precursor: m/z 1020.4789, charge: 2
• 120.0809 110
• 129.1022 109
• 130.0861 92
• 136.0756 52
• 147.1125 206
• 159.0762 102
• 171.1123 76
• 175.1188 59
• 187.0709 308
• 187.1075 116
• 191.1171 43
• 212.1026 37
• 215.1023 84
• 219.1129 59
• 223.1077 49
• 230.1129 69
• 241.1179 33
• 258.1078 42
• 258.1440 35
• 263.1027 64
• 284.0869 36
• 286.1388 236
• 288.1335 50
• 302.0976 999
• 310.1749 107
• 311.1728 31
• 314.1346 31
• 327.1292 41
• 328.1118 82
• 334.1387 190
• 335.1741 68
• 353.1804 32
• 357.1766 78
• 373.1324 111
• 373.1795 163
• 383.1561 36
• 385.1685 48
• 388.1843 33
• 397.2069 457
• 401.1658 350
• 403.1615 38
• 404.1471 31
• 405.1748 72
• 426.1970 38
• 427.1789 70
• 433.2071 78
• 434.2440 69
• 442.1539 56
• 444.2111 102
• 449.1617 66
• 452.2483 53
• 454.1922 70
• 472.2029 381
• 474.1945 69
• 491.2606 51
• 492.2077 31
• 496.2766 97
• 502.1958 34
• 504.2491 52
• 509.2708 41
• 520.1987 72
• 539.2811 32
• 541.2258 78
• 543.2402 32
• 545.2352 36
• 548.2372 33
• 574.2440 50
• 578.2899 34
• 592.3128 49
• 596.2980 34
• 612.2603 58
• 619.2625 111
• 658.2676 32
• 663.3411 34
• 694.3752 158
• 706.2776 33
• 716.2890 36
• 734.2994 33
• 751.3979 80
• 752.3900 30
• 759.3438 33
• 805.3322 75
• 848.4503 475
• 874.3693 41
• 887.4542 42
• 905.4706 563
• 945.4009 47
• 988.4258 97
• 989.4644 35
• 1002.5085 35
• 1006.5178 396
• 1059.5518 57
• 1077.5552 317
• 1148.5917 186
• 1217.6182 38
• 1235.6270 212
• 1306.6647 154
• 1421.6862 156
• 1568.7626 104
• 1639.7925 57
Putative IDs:
1. DADVAFDASAATGPGP(ox)AVTYK: 0.70
Precursor neutral mass: 2038.943 Da
Identified fragments: [(120.0809, "Imm-F"), (129.1022, "y1-18"), (130.0861, "y1-17"), (136.0756, "Imm-Y"), (147.1125, "y1"), (159.0762, "a2"), (171.1123, "int. VA"), (187.0709, "b2"), (187.1075, "int. DV-28"), (191.1171, "int. AF-28"), (212.1026, "int. GPG"), (215.1023, "int. DV"), (219.1129, "int. AF"), (230.1129, "int. ASA"), (263.1027, "int. FD"), (284.0869, "b3-18"), (286.1388, "int. ADV"), (302.0976, "b3"), (310.1749, "y2"), (334.1387, "int. AFD"), (357.1766, "int. ADVA"), (383.1561, "b4-18"), (401.1658, "b4"), (405.1748, "int. AFDA"), (433.2071, "int. DVAF"), (444.2111, "a5"), (454.1922, "b5-18"), (472.2029, "b5"), (539.2811, "y11^2"), (694.3752, "y6"), (716.2890, "b7-18"), (734.2994, "b7"), (751.3979, "y7"), (805.3322, "b8"), (848.4503, "y8"), (887.4542, "y9-18"), (905.4706, "y9"), (945.4009, "b10-18"), (1006.5178, "y10"), (1059.5518, "y11-18"), (1077.5552, "y11"), (1148.5917, "y12"), (1217.6182, "y13-18"), (1235.6270, "y13"), (1306.6647, "y14"), (1421.6862, "y15"), (1568.7626, "y16"), (1639.7925, "y17")]

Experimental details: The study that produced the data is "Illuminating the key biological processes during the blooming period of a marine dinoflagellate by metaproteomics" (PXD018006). Species: Prorocentrum donghaiense. Sample details: material: cells (field phytoplankton); setting: coastal sea, dinoflagellate bloom area; extract: tryptic peptides, high-pH reversed-phase fraction. Protein cleavage by trypsin. Acquired on Q Exactive HF with HCD.